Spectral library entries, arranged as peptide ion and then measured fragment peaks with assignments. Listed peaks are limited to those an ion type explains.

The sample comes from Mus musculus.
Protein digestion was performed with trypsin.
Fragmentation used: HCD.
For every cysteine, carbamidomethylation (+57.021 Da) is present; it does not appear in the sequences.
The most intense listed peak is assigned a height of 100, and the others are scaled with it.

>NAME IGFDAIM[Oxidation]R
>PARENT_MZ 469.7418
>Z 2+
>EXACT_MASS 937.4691
# m/e, RA [%], Annotation
86.097, 100, imm(L/I)
120.081, 45, imm(F)
143.118, 6, a2
171.112, 13, b2
175.119, 18, y1
442.278, 7, y4-CH4SO
506.275, 7, y4
557.305, 6, y5-CH4SO
621.301, 7, y5
704.369, 4, y6-CH4SO
761.391, 9, y7-CH4SO
825.392, 6, y7
Probability: 98%